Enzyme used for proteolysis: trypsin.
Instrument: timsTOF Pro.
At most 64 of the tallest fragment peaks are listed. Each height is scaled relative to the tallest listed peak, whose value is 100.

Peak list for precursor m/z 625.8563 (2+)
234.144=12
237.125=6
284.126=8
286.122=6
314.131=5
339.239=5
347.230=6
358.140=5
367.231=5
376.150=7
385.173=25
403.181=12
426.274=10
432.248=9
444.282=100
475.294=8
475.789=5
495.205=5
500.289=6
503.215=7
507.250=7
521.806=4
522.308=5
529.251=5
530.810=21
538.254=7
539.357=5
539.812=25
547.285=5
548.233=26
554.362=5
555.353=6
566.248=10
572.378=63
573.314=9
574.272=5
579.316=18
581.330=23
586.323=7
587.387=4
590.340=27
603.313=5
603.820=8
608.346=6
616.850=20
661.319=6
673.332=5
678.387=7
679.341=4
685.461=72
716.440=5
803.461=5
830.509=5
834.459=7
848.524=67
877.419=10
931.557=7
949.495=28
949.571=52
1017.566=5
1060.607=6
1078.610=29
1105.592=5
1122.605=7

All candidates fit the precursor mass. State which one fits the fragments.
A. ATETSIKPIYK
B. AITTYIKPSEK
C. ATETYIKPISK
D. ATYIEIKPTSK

Candidate C, ATETYIKPISK.

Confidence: 99%
Matched peaks: [(234.14, "y2+"), (347.23, "y3+"), (444.28, "y4+"), (572.38, "y5+"), (685.46, "y6+"), (848.52, "y7+"), (949.57, "y8+"), (475.29, "y8++"), (1078.61, "y9+"), (539.81, "y9++"), (590.34, "y10++"), (403.18, "b4+"), (566.25, "b5+"), (679.34, "b6+"), (1017.57, "b9+"), (426.27, "y4-H2O+"), (554.36, "y5-H2O+"), (555.35, "y5-NH3+"), (830.51, "y7-H2O+"), (931.56, "y8-H2O+"), (1060.61, "y9-H2O+"), (530.81, "y9-H2O++"), (581.33, "y10-H2O++"), (284.13, "b3-H2O+"), (385.17, "b4-H2O+"), (548.23, "b5-H2O+"), (661.32, "b6-H2O+"), (500.29, "b9-H2O++"), (538.25, "a5+"), (616.85, "precursor-H2O++"), (339.24, "internal IKP"), (507.25, "internal ETYI")]